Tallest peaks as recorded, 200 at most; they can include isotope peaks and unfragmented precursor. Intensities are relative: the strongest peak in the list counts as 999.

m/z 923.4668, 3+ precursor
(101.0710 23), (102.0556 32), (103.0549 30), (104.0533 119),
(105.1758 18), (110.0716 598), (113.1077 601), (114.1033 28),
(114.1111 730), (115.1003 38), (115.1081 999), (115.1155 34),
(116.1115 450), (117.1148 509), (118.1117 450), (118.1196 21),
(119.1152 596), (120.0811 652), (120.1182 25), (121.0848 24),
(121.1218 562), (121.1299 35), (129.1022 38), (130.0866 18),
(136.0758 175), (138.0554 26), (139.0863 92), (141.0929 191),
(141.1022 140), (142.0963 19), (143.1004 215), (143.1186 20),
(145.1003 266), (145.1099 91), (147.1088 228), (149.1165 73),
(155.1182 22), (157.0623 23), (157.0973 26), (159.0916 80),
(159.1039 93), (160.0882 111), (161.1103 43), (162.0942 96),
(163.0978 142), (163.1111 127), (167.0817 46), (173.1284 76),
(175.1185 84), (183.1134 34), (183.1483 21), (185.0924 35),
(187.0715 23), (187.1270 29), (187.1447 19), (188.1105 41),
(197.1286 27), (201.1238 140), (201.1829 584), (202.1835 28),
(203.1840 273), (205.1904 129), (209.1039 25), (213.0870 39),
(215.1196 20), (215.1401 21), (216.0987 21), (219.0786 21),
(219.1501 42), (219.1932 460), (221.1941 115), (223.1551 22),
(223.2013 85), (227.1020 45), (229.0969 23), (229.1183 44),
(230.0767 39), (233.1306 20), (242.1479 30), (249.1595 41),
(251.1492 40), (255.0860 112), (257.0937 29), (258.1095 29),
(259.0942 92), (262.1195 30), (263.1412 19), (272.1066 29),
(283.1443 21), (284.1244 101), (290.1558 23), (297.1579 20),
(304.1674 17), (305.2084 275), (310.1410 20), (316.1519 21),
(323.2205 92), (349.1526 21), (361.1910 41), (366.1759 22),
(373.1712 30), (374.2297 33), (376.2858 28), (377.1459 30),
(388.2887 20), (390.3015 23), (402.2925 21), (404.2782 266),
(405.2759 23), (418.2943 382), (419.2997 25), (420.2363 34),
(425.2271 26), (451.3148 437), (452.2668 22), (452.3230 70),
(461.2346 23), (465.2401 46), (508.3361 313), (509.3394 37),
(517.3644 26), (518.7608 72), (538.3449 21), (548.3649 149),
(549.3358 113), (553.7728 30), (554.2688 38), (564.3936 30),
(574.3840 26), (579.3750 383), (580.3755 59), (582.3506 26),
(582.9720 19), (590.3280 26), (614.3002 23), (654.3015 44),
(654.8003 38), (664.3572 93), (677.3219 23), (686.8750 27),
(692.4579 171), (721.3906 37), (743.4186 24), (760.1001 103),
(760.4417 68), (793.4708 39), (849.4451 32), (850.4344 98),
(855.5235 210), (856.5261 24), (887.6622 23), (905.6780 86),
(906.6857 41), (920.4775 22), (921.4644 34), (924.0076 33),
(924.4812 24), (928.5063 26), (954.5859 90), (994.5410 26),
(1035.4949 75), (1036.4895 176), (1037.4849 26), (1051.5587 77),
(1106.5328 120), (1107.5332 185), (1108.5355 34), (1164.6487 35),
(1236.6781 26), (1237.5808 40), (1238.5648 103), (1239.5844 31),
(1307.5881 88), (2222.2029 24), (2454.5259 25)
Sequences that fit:
  [+304.2054]-IMN[+0.9840]GEADAMSLDGGFVYIAGK[+304.2054] (99%)
PTMs: an iTRAQ 8-plex tag on the N-terminus, deamidation on N3 and an iTRAQ 8-plex tag on K21 | Formula: C108[13C]14H194N28[15N]2O38S2 | Intensity explained: 48% | Bond coverage: 15 of 20 | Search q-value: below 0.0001 | Protein's organism: Homo sapiens | Precursor neutral mass: 2767.379 Da | Order taken from the database: S10-F15
What each peak is:
y1 +K[+304.2054] 451.3148
y2 +G 508.3361
y3 +A 579.3750
y4 +I 692.4579
y5 +Y 855.5235
y6 +V 954.5859
b1 +[+304.2054]-I 418.2943
b2 +M 549.3358
b3 +N[+0.9840] 664.3572
b4 +G 721.3906
b5 +E 850.4344
b6 +A 921.4644
b7 +D 1036.4895
b8 +A 1107.5332
b9 +M 1238.5648
b10-H2O 1307.5881
a1 390.3015
internal DGG 230.0767
internal IAG 242.1479
internal GEA 258.1095
internal GGF 262.1195
internal GFV 304.1674
internal SLD 316.1519
internal SLDG 373.1712
internal DGGF 377.1459
imm(E) 102.0556
imm(M) 104.0533
imm(Y) 136.0758
reporter 113.1077
reporter 114.1033
reporter 114.1111
reporter 115.1081
reporter 115.1155
reporter 116.1115
reporter 117.1148
reporter 118.1117
reporter 118.1196
reporter 119.1152
reporter 120.1182
reporter 121.1218
b1+i 419.2997
y2+i 509.3394
y3+i 580.3755
y5+i 856.5261
b7+i 1037.4849
b8+i 1108.5355

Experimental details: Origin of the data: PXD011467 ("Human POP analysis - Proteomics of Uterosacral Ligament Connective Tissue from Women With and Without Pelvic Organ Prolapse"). The sample was sourced from Homo sapiens. Tissue ground in liquid nitrogen, extracted in SDS/DTT/Tris buffer at 95 °C with sonication, tryptic digestion, iTRAQ labelling, LC-MS/MS on a Q Exactive. Sample conditions: material: uterosacral ligament connective tissue. Proteins were digested with trypsin. Spectra from Q Exactive.